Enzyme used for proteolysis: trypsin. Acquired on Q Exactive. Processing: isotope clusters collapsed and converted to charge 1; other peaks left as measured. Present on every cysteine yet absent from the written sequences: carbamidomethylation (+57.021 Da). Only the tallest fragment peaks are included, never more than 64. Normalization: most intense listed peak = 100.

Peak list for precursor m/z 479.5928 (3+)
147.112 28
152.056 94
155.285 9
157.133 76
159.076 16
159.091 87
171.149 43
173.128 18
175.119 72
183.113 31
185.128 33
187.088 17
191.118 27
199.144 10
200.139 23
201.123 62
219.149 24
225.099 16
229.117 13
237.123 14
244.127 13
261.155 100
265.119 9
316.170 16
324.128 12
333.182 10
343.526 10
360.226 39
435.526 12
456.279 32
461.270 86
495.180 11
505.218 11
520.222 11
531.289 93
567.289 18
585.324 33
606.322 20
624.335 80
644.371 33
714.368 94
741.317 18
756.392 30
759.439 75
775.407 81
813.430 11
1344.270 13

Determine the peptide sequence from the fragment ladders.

Precursor at m/z 479.5928 and 3+, hence neutral mass 1435.757 Da.

y series (read from the C-terminus; start 19.018, water plus a proton):
y1 147.112: +128.094 = K
y2 261.155: +114.043 = N
y3 360.226: +99.071 = V
y4 461.270: +101.044 = T
y5 624.335: +163.065 = Y
End of the y ladder to MH+: 812.43 = an unassigned stretch

From a start of one proton (1.007), the b ions read from the N-terminal end:
b(n) 456.279: +455.272 = an unassigned stretch
b(n) 585.324: +129.045 = E
b(n) 714.368: +129.044 = E
b(n) 813.430: +99.062 = V

Putting the steps together: <gap 455.272>EEVYTVNK. This is not a full sequence.

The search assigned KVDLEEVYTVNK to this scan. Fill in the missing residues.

Gap 455.272 -> KVDL (455.274)
The peptide's calculated mass is 1435.756 Da.

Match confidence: confident, 99%
Ion assignments: 147.11 (y1) | 244.13 (y2-NH3) | 261.16 (y2) | 360.23 (y3) | 456.28 (b4) | 461.27 (y4) | 585.32 (b5) | 606.32 (y5-H2O) | 624.34 (y5) | 714.37 (b6) | 813.43 (b7)